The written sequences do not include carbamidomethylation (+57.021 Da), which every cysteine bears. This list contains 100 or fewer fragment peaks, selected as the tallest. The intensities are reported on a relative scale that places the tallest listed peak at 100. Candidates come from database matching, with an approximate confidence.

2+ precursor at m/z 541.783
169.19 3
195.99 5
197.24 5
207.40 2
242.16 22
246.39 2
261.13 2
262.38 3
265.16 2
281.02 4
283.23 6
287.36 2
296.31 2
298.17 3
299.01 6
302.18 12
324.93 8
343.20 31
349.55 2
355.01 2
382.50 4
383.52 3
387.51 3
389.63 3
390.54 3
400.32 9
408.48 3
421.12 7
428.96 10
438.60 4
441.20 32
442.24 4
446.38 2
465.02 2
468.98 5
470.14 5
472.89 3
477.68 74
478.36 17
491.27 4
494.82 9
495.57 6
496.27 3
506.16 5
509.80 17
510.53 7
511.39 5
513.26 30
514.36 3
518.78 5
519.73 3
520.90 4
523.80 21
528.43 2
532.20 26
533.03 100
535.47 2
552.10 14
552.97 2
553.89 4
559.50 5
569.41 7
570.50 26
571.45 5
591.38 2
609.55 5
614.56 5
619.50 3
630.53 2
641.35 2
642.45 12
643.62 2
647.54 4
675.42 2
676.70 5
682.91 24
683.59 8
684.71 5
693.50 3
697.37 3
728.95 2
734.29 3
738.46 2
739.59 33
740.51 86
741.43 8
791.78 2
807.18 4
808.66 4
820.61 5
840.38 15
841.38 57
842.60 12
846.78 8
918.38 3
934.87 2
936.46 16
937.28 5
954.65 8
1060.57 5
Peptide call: GAITGLQ(deam)FM(ox)K - 98%
Modified residues: deamidation on Q7 and oxidation on M9
Molecular formula: C48H79N11O15S
Calculated monoisotopic mass: 1081.5478 Da
Matched intensity: 54%
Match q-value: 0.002
Source protein: Macrofage activating glycoprotein (M408DRAFT_332704, A0A0C2W8Q9)
Neutral mass: 1081.551 Da
Order taken from the database: G1-A2, F8-M9
Marked peaks: 242.16 is b3 | 343.20 is b4 | 400.32 is b5 | 441.20 is y3 | 442.24 is y3 isotope | 477.68 is y8^2+ | 513.26 is b6 | 514.36 is b6 isotope | 533.03 is prec-H2O^2+ | 570.50 is y4 | 571.45 is y4 isotope | 642.45 is b7 | 643.62 is b7 isotope | 683.59 is y5 | 740.51 is y6 | 741.43 is y6 isotope | 841.38 is y7 | 918.38 is b9-H2O | 936.46 is b9 | 937.28 is b9 isotope | 954.65 is y8

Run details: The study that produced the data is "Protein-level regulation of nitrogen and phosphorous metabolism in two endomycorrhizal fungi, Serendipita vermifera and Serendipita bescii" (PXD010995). Taxonomy: Serendipita vermifera MAFF 305830. Sample details: method: 2D LC-MS/MS, LTQ Orbitrap. The proteins had been digested by trypsin. MS2 resolution: low (0.5 m/z tolerance).